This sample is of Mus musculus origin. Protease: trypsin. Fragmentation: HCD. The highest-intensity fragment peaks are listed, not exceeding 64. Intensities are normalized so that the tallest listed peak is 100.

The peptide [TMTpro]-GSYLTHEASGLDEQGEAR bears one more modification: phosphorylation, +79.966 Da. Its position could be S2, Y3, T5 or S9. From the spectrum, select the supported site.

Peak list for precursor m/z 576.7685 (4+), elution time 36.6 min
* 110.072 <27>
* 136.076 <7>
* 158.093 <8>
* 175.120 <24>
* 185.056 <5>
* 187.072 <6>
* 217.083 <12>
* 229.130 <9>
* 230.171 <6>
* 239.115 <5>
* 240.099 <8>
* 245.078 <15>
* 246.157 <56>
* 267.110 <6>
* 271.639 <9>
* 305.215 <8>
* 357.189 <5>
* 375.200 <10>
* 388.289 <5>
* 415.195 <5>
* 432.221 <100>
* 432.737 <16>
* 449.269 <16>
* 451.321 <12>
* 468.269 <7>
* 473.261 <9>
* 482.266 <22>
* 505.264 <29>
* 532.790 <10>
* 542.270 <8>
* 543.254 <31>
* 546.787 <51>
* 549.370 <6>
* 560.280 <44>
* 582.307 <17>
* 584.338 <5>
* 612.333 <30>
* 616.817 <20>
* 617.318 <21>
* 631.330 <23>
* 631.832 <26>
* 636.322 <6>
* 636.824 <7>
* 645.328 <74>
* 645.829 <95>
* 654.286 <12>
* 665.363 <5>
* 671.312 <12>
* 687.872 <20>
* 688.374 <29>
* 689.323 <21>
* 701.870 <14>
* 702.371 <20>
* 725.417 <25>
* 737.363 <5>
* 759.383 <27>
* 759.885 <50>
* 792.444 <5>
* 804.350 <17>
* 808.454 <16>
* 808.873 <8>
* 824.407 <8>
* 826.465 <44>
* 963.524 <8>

The modification sits at S9, so the peptide is [TMTpro]-GSYLTHEAS[Phospho]GLDEQGEAR. It is S9, and not T5, that fits b6(2+) at 482.266, b7(2+) at 546.787 and b5 at 826.465. Judged by b7(2+) at 546.787, b3 at 612.333 and b5 at 826.465, the fit is to S9 and not to Y3. What is seen for b7(2+) at 546.787, b3 at 612.333 and b5 at 826.465 fits S9 and does not fit S2.

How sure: 99%
Assigned peaks: {"110.072": "H immonium", "136.076": "Y immonium", "158.093": "y1-NH3", "175.120": "y1", "187.072": "internal GE", "217.083": "internal DE-CO", "229.130": "y2-NH3", "239.115": "internal TH", "245.078": "internal DE", "246.157": "y2", "267.110": "internal HE", "271.639": "y5-H2O(2+)", "305.215": "whole tag", "357.189": "y3-H2O", "375.200": "y3", "415.195": "y4-NH3", "432.221": "y4", "449.269": "b2", "473.261": "b6-H2O(2+)", "482.266": "b6(2+)", "542.270": "y5-H2O", "543.254": "y5-NH3", "546.787": "b7(2+)", "560.280": "y5", "582.307": "b8(2+)", "584.338": "a3", "612.333": "b3", "616.817": "b9-H3PO4(2+)", "617.318": "b9-H3PO4(2+) M+1", "645.328": "b10-H3PO4(2+)", "645.829": "b10-H3PO4(2+) M+1", "671.312": "y6-H2O", "689.323": "y6", "701.870": "b11-H3PO4(2+)", "702.371": "b11-H3PO4(2+) M+1", "725.417": "b4", "759.383": "b12-H3PO4(2+)", "759.885": "b12-H3PO4(2+) M+1", "804.350": "y7", "808.454": "b5-H2O", "826.465": "b5", "963.524": "b6"}